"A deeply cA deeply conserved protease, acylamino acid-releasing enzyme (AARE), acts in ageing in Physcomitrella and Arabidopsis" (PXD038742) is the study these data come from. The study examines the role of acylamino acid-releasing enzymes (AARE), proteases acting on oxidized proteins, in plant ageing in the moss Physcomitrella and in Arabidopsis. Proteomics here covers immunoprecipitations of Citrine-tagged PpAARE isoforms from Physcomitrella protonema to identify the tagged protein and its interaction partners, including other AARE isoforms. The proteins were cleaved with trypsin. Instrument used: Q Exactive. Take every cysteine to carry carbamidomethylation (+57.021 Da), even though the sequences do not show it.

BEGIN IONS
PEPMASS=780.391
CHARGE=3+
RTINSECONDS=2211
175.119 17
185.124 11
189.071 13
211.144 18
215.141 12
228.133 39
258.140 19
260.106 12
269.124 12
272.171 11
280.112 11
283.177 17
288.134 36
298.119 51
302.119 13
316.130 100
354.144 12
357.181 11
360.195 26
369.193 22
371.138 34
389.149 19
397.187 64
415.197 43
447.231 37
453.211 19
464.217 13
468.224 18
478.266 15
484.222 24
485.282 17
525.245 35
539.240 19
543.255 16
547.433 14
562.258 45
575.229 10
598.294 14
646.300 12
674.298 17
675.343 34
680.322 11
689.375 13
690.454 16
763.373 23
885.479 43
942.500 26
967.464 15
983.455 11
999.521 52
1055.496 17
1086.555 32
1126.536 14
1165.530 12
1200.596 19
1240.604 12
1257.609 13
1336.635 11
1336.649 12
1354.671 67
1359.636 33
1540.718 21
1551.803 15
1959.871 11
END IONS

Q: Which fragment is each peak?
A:
175.119,y1
360.195,y3
447.231,y4
562.258,y5
675.343,y6
885.479,y8
942.500,y9
999.521,y10
1086.555,y11
1200.596,y12
1257.609,y13
1354.671,y14
1336.649,y14-H2O
269.124,int(NPG)

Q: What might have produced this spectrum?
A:
1. GVVQTDASINPGNSGGPLLDSQGR (99%)

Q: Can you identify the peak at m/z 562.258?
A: Ion y5 is the peak at m/z 562.258: the last 5 residues (DSQGR), charge 1+.

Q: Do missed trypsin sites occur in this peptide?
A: No site was missed.

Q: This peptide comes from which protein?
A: PDZ domain-containing protein (LOC112291318, A0A2K1JH06, Physcomitrium patens), residues 333 to 356 (other genes whose proteins hold it: 1).